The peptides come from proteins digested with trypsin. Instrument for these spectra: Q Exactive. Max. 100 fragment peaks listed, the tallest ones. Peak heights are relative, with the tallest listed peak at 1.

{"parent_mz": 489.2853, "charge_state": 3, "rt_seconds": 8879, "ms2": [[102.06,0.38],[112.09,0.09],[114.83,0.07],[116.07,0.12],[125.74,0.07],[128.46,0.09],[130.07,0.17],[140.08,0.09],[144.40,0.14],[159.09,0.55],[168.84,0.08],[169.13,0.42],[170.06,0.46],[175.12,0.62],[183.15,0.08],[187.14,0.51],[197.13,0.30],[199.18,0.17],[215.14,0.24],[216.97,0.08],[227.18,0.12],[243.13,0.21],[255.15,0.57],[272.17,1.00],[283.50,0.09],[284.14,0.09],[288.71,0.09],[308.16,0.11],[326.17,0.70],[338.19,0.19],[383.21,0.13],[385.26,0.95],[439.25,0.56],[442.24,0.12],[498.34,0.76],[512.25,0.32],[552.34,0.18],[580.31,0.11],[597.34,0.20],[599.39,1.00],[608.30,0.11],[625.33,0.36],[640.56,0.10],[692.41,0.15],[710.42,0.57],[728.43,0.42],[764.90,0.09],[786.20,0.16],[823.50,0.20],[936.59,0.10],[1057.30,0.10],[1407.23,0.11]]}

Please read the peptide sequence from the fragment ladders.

Precursor record: m/z 489.2853 | charge 3+ | neutral mass 1464.834 Da.

In the y series, reading runs from the C-terminus and begins at water plus a proton (19.018):
y1 175.12: +156.10 = R
y2 272.17: +97.05 = P
y3 385.26: +113.09 = L/I
y4 498.34: +113.08 = L/I
y5 599.39: +101.05 = T
y6 728.43: +129.04 = E
Subtracting the last y ion from MH+: 737.41 = a gap that this step does not resolve

b series, N-terminal residue first, counted from a proton (1.007):
b2 284.14: +283.13 = maybe P + W; order not shown
b3 383.21: +99.07 = V
b4 512.25: +129.04 = E
b5 625.33: +113.08 = L/I

From b 625.33, y 728.43 and the neutral mass: 113.09 = L/I

Sequence with mass gaps: [283.13 Da]VELLETLLPR. Any L could be I.

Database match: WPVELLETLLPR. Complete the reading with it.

283.13 = WP (calculated 283.132)
Its calculated mass is 1464.834 Da, and the precursor gives 1464.834.

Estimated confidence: 0.99
Interpreted peaks: [(272.17, "y2"), (599.39, "y5"), (385.26, "y3"), (498.34, "y4"), (326.17, "PVE internal"), (175.12, "y1"), (255.15, "y2-NH3"), (710.42, "y6-H2O"), (439.25, "PVEL internal"), (159.09, "immonium W"), (187.14, "TL-CO internal"), (728.43, "y6"), (169.13, "PV-CO internal"), (102.06, "immonium E"), (625.33, "b5"), (512.25, "b4"), (197.13, "PV internal"), (215.14, "TL internal"), (243.13, "EL internal"), (597.34, "a5"), (823.50, "y7-H2O"), (552.34, "PVELL internal"), (199.18, "LL-CO internal"), (383.21, "b3"), (227.18, "LL internal"), (308.16, "PVE-H2O internal"), (936.59, "y8-H2O"), (112.09, "immonium R-NH3"), (284.14, "b2")]